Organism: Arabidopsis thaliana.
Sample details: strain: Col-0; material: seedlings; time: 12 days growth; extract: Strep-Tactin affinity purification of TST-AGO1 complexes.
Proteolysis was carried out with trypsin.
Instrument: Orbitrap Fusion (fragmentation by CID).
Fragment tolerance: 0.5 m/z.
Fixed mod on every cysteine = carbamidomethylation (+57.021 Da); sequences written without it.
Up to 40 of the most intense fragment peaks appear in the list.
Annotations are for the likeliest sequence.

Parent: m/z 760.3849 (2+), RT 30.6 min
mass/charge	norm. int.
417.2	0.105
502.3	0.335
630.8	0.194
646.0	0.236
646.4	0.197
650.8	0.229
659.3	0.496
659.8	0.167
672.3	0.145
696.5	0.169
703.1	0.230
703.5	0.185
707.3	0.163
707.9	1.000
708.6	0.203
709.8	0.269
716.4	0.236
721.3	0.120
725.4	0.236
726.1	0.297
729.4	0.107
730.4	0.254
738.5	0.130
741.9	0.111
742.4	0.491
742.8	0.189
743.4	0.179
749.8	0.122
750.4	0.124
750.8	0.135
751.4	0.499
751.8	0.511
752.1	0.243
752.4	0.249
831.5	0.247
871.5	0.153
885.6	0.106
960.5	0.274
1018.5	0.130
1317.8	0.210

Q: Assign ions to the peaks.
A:
502.3,y4
730.4,y6 +LD
831.5,y7 +T
960.5,y8 +E
630.8,y11 2+ +NGE
1317.8,y12 +G
659.3,y12 2+
709.8,y13 2+ +T
1018.5,b10
672.3,b7-NH3
751.8,precursor-H2O 2+

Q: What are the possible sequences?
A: TTGNGEETLDNLKK (99%)

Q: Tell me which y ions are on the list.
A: y4, y6, y7, y8, y11, y12 and y13.

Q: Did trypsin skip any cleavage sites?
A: Uncut after K13; total 1.